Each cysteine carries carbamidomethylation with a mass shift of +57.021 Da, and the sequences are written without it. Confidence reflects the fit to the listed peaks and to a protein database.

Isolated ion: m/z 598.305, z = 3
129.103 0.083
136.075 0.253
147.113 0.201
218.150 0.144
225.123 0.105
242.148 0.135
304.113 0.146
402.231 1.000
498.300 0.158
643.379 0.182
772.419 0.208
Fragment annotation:
y4: 402.231
Y immonium: 136.075
y7: 772.419
y1: 147.113
y6: 643.379
int SDT: 304.113
y2: 218.150
int LQ: 242.148
y1-H2O: 129.103
Leading candidate: YSDTIAELQELQPSAK
ID confidence: 90%
Not ruled out: none close
Molecular formula: C78H125N19O29
Share of listed intensity explained: 90%
Bond coverage: 5 of 15
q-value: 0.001
Species: Homo sapiens
Order not shown by the fragments: Y1-Q9, L11-Q12, P13-S14

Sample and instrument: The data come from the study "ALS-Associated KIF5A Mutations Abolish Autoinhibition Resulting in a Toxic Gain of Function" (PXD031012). This sample is of Homo sapiens origin. The study asks how ALS-linked KIF5A mutations causing exon 27 skipping alter the motor protein's function and interactions. V5-tagged wild-type KIF5A or the ALS mutant lacking exon 27 was expressed in a neuroblastoma cell line, immunoprecipitated, and its interacting proteins were identified by LC-MS/MS. Recorded for this sample: strain: SK-N-AS; material: cell lysate; genotype: V5-KIF5A wild type; treatment: anti-V5 immunoprecipitation; time: 24 h after transfection; extract: V5 immunoprecipitate eluate; method: nanoLC C18, positive mode, DDA, Q Exactive. Proteolytic enzyme: trypsin.